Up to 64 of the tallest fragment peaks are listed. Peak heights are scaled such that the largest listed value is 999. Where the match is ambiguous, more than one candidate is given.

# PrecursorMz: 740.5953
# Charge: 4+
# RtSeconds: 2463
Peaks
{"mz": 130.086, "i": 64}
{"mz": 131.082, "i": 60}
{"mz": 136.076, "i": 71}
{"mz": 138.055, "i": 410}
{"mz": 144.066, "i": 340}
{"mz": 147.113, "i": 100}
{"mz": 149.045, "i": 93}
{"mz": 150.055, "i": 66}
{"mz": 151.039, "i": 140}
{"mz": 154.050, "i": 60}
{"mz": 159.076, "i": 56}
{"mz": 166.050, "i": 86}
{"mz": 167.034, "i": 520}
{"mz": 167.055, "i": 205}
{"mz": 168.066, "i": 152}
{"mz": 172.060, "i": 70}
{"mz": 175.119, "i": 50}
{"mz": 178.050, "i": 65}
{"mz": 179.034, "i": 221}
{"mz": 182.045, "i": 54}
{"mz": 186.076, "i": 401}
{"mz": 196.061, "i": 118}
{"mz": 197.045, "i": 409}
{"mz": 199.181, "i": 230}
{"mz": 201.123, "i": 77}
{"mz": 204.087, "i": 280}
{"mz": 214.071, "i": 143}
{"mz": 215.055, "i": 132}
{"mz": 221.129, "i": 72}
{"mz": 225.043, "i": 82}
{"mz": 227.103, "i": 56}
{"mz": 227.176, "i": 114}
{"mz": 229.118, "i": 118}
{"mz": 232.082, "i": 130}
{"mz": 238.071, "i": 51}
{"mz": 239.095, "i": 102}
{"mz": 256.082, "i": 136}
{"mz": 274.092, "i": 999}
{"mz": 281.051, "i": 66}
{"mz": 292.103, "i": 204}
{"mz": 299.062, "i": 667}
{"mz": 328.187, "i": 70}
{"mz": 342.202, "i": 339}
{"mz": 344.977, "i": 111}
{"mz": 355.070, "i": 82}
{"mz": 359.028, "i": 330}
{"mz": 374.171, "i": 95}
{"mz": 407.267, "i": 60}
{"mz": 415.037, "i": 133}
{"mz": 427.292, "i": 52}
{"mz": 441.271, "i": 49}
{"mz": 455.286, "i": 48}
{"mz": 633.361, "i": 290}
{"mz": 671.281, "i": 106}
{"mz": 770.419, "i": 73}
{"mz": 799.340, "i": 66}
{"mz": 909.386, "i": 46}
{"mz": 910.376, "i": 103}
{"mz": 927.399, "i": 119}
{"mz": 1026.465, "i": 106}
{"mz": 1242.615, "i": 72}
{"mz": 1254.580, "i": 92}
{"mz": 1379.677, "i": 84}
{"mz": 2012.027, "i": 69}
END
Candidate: no confident match

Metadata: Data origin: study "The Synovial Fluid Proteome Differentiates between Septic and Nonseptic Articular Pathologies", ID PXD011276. Origin (species): Equus caballus. Recorded for this sample: material: synovial fluid; health: healthy; collection: post mortem, abattoir; extract: ProteoMiner low-abundance protein enrichment, on-bead tryptic digest. Enzyme used for proteolysis: trypsin. The instrument was Q Exactive.